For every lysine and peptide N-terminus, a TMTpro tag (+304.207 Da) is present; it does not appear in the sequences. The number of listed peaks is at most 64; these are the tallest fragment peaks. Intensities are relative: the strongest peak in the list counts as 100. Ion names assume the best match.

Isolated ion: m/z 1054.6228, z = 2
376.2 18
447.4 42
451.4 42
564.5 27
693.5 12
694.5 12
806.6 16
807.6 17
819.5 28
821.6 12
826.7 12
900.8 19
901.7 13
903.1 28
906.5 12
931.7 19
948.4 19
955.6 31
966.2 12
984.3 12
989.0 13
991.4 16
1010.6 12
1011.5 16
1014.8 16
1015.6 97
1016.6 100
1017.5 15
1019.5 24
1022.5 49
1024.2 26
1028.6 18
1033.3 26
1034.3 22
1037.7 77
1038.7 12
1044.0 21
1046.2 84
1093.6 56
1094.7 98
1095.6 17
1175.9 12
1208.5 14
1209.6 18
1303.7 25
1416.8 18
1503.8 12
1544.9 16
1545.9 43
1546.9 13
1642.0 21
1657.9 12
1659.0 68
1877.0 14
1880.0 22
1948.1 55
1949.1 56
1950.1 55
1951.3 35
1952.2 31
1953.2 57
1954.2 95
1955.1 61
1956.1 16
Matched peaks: 451.4: y1; 564.5: y2; 693.5: y3; 806.6: y4; 900.8: b2; 901.7: b2 iso1; 1015.6: b3; 1019.5: y6-NH3; 1093.6: y7; 1208.5: y8; 1544.9: b8; 1657.9: b9
Best match: YKDGTELELK [near certain]
Modified residues: only the fixed ones; Explained intensity: 18%; Backbone bonds with an ion: 6 of 9; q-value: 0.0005; Organism: Homo sapiens; Stretches of unproven order: Y1-K2, G4-E6

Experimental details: Taxon: Homo sapiens. Sample details: strain: HEK293T; material: cultured cells; extract: AHA-labelled newly synthesized proteins, streptavidin enrichment. Peptides were generated by digestion with trypsin. Instrument and fragmentation method: Orbitrap Fusion Lumos, CID. The fragment scans are low resolution (about ±0.5 m/z).